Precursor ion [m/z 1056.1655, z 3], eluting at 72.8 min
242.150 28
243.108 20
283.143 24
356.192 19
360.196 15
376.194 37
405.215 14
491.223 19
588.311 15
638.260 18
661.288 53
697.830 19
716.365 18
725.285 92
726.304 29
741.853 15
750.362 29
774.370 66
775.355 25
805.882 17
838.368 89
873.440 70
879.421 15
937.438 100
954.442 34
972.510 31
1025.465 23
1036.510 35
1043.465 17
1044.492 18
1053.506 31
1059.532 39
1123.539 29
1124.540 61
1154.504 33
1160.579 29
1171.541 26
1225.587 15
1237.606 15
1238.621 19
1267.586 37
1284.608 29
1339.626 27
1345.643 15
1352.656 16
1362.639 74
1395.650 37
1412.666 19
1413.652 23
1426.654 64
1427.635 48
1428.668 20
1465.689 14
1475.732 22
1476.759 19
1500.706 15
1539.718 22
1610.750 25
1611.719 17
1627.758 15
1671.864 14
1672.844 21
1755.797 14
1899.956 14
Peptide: QLYEEEIHELQSQISDTSVVLSM(ox)DNSR
Est. probability: 99%
Modified residues: oxidation on M23 | Molecular formula: C132H212N36O52S | Mass error: -0.8 ppm | Matched intensity: 59% | Bond coverage: 17 of 26 | Source protein: Keratin, type II cytoskeletal 8 (KRT8, A0A8C0TLW9) | Location: 234-260 | Protein's organism: Canis lupus | Neutral mass: 3165.475 Da | Order not fixed by the main ion series: Q1-L2, E4-E9, D16-T17, N25-R27
Peaks accounted for:
242.150 28 b2
243.108 20 unknown
283.143 24 unknown
356.192 19 unknown
360.196 15 unknown
376.194 37 y3
405.215 14 b3
491.223 19 y4
588.311 15 unknown
638.260 18 y5
661.288 53 y6-CH4SO
697.830 19 b11-H2O 2+
716.365 18 unknown
725.285 92 y6
726.304 29 unknown
741.853 15 b12-NH3 2+
750.362 29 b12 2+
774.370 66 y7-CH4SO
775.355 25 unknown
805.882 17 b13-NH3 2+
838.368 89 y7
873.440 70 y8-CH4SO
879.421 15 unknown
937.438 100 y8
954.442 34 unknown
972.510 31 y9-CH4SO
1025.465 23 b8-NH3
1036.510 35 y9
1043.465 17 unknown
1044.492 18 unknown
1053.506 31 unknown
1059.532 39 unknown
1123.539 29 y10
1124.540 61 unknown
1154.504 33 b9-NH3
1160.579 29 unknown
1171.541 26 b9
1225.587 15 unknown
1237.606 15 unknown
1238.621 19 unknown
1267.586 37 b10-NH3
1284.608 29 b10
1339.626 27 y12
1345.643 15 unknown
1352.656 16 unknown
1362.639 74 unknown
1395.650 37 b11-NH3
1412.666 19 b11
1413.652 23 unknown
1426.654 64 y13
1427.635 48 unknown
1428.668 20 unknown
1465.689 14 unknown
1475.732 22 y14-CH4SO
1476.759 19 unknown
1500.706 15 unknown
1539.718 22 y14
1610.750 25 b13-NH3
1611.719 17 unknown
1627.758 15 b13
1671.864 14 unknown
1672.844 21 unknown
1755.797 14 unknown
1899.956 14 unknown

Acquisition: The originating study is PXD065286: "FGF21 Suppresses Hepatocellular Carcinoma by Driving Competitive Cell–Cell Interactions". Biological source: Canis lupus familiaris. The sample: strain: MDCK; material: cells; genotype: FLAG-tagged ASK1 stable expression with tetracycline-inducible Scrib shRNA; extract: biotin switch, anti-FLAG immunoprecipitation of ASK1, trypsin digest. Proteolytic enzyme: trypsin. Data were collected on Q Exactive.